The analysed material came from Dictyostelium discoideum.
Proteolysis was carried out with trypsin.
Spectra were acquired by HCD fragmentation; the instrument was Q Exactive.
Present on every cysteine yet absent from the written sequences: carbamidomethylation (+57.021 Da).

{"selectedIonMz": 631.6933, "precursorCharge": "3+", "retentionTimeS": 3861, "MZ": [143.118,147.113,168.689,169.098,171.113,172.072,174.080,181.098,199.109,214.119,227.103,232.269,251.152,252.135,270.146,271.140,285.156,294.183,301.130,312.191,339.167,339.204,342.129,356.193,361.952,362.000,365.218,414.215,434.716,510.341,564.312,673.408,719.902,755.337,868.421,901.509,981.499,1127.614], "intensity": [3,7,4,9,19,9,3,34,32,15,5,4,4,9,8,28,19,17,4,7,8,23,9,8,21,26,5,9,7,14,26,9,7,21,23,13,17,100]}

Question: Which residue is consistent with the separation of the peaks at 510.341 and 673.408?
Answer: A gap of 163.067 fits tyrosine (Y), residue mass 163.063.

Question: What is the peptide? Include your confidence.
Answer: VNGLAPTIPEDLYHLIK [99%]

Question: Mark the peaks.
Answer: 147.11 y1; 510.34 y4; 673.41 y5; 901.51 y7; 1127.61 y9; 564.31 y9²⁺; 719.90 y12²⁺; 214.12 b2; 271.14 b3; 252.14 int(APT-H2O); 270.15 int(APT); 285.16 int(NGL); 294.18 int(PTI-H2O); 312.19 int(PTI); 339.20 int(GLAP); 342.13 int(PED); 356.19 int(NGLA); 414.22 int(LYH); 755.34 int(PEDLYH)

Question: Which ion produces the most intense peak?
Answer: m/z 1127.614 is y9: the last 9 residues (PEDLYHLIK), charge 1+.